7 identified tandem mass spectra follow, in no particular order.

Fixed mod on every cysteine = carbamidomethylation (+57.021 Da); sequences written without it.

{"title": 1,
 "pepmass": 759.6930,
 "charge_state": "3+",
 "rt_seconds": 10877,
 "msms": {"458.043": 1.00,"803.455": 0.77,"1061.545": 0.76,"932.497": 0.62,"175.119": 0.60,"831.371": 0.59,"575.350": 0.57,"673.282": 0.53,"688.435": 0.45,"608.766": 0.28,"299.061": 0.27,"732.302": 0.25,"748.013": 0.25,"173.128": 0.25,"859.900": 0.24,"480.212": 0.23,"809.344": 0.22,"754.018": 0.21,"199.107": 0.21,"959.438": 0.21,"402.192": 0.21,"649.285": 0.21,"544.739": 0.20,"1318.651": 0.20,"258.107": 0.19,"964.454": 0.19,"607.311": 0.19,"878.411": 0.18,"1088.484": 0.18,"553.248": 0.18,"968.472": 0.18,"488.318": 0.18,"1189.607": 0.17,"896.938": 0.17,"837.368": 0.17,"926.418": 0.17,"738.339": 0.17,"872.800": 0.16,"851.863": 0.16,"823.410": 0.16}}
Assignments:
mz,ion
175.119,y1+
258.107,QE internal
480.212,b8++
488.318,y4+
544.739,b9++
575.350,y5+
608.766,b10++
673.282,b11++
688.435,y6+
732.302,b6+
754.018,parent-NH3+++
803.455,y7+
831.371,b7+
851.863,b14++
932.497,y8+
959.438,b8+
1061.545,y9+
1088.484,b9+
1189.607,y10+
1318.651,y11+
Best hit: PSDRM[+15.9949]EVQEQEEDISSLIR (confidence 99%)
Share of listed intensity explained: 61%
Order taken from the database: P1-E6, S16-I18

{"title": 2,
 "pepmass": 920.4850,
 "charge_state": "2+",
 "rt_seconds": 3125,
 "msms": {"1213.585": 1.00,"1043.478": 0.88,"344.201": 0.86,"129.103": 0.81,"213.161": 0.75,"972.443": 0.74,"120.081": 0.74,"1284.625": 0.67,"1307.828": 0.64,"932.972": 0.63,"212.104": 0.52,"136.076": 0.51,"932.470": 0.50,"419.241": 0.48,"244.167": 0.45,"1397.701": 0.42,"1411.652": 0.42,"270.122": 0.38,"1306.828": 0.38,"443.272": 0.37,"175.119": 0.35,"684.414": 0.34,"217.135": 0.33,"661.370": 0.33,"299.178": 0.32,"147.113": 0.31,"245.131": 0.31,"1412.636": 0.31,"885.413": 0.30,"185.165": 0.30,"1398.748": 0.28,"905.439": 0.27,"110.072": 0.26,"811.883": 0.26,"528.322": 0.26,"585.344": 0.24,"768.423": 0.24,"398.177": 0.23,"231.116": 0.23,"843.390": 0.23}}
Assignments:
mz,ion
110.072,H immonium
185.165,a2+
213.161,b2+
231.116,MV internal
245.131,LM internal
270.122,y2+
344.201,b3+
398.177,y3+
443.272,b4+
684.414,b7+
885.413,y8+
972.443,y9+
1043.478,y10+
1213.585,y12+
1284.625,y13+
1397.701,y14+
Best hit: VLMVLAGLASSTADIQHN (confidence 99%)
Share of listed intensity explained: 45%
Order taken from the database: V1-L2, S11-I15, H17-N18

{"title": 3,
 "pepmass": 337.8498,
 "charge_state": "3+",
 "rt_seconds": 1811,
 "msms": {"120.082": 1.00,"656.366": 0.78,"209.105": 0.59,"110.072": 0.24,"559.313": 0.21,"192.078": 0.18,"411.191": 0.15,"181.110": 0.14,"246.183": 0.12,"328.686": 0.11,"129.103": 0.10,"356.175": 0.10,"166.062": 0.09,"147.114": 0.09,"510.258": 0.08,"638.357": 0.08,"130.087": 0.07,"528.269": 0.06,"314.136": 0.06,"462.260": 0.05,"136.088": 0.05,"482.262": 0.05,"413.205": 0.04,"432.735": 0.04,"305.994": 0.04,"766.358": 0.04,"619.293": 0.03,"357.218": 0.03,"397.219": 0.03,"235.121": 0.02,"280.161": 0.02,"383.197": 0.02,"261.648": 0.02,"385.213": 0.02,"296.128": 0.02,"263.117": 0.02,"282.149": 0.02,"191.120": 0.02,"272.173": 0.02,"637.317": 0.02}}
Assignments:
mz,ion
110.072,H immonium
120.082,F immonium
129.103,y1-H2O+
130.087,y1-NH3+
147.114,y1+
181.110,AH-CO internal
191.120,a2+
209.105,AH internal
235.121,HP internal
246.183,y2+
280.161,y5++
282.149,PPS internal
296.128,PSE-H2O internal
314.136,PSE internal
328.686,y6++
356.175,b3+
357.218,y3-H2O+
397.219,y7++
411.191,PPSE internal
413.205,PSEV internal
432.735,y8++
462.260,y4+
510.258,PPSEV internal
559.313,y5+
637.317,b6+
638.357,y6-H2O+
656.366,y6+
766.358,b7+
Best hit: FAHPPSEVK (confidence 99%)
Share of listed intensity explained: 88%
Order taken from the database: none

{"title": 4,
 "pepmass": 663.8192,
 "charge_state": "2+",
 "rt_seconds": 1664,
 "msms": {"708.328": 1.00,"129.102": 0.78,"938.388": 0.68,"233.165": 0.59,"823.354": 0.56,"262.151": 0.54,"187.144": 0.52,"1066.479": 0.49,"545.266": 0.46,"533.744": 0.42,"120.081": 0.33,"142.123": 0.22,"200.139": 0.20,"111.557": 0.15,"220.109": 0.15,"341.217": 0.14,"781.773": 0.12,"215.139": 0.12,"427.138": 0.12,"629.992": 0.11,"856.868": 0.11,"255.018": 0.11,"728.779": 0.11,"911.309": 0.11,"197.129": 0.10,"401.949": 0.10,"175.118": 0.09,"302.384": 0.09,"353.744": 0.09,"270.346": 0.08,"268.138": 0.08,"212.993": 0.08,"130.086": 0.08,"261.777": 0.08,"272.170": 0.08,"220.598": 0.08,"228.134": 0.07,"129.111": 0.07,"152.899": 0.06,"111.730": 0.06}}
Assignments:
mz,ion
120.081,F immonium
175.118,y1+
233.165,a2+
262.151,y2+
533.744,y9++
545.266,y5+
708.328,y6+
823.354,y7+
938.388,y8+
1066.479,y9+
Best hit: FIKDDYGPESR (confidence 99%)
Share of listed intensity explained: 55%
Order taken from the database: F1-I2, G7-E9

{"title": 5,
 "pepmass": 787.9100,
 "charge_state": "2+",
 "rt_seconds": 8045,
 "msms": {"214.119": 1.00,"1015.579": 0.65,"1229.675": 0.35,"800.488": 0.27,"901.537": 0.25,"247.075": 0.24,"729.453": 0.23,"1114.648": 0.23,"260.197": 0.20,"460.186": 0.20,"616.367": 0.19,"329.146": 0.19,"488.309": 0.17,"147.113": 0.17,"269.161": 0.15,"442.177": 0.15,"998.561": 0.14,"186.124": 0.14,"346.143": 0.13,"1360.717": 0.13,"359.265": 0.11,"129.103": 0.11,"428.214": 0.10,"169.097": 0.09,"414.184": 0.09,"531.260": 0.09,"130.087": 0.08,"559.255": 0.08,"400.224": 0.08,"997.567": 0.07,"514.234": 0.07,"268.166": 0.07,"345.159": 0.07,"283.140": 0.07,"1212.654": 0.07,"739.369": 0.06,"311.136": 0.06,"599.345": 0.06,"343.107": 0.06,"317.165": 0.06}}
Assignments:
mz,ion
129.103,y1-H2O+
130.087,y1-NH3+
147.113,y1+
186.124,a3+
214.119,b3+
247.075,MD internal
260.197,y2+
317.165,a4+
329.146,DVN internal
345.159,b4+
346.143,VMD internal
359.265,y3+
442.177,b5-H2O+
460.186,b5+
488.309,y4+
531.260,a6+
559.255,b6+
599.345,y5-NH3+
616.367,y5+
729.453,y6+
800.488,y7+
901.537,y8+
997.567,y9-H2O+
998.561,y9-NH3+
1015.579,y9+
1114.648,y10+
1212.654,y11-NH3+
1229.675,y11+
1360.717,y12+
Best hit: GGVMDVNTALQEVLK at M+1 (confidence 90%)
Share of listed intensity explained: 86%
Order taken from the database: G1-V3

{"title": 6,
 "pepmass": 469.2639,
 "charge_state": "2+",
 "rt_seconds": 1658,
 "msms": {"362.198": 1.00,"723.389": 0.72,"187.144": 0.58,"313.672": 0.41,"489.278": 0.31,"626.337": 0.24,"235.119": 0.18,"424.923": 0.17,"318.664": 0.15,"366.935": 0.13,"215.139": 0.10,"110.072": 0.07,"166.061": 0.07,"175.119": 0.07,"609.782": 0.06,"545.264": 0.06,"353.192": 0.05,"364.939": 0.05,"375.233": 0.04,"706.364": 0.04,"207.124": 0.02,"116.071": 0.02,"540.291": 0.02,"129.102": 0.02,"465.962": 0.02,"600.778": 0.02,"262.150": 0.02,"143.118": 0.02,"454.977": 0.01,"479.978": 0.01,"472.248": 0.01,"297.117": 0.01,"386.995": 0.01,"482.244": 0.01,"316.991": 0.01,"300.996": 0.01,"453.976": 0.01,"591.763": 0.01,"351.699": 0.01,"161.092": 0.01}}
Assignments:
mz,ion
110.072,H immonium
175.119,y1+
187.144,a2+
207.124,PH-CO internal
215.139,b2+
235.119,PH internal
262.150,y2+
313.672,y5++
353.192,y6-H2O++
362.198,y6++
375.233,y3+
472.248,y4-NH3+
489.278,y4+
626.337,y5+
706.364,y6-NH3+
723.389,y6+
Best hit: TLPHNLSR (confidence 99%)
Share of listed intensity explained: 80%
Order taken from the database: T1-L2

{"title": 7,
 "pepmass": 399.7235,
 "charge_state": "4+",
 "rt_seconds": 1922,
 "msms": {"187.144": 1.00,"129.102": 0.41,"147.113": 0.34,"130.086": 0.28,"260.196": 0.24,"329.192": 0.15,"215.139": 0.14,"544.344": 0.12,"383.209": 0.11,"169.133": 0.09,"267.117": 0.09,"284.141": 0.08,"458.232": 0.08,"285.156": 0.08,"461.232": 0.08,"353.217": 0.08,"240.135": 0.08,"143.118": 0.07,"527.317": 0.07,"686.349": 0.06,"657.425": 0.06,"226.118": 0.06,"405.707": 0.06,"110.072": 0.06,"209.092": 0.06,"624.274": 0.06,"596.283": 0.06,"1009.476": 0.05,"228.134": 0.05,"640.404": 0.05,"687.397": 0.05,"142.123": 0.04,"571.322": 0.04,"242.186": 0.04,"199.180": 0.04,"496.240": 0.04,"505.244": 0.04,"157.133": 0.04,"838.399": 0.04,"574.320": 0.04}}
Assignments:
mz,ion
110.072,H immonium
129.102,y1-H2O+
130.086,y1-NH3+
147.113,y1+
187.144,y3++
215.139,b2+
228.134,IN internal
242.186,y2-H2O+
260.196,y2+
285.156,LGN internal
527.317,y5-NH3+
544.344,y5+
640.404,y6-NH3+
657.425,y6+
838.399,b7+
Best hit: TINKEDHTLGNIIK (confidence 99%)
Share of listed intensity explained: 64%
Order taken from the database: T1-I2, N3-H7, G10-N11

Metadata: Species sampled: Homo sapiens. Dissociation method: HCD.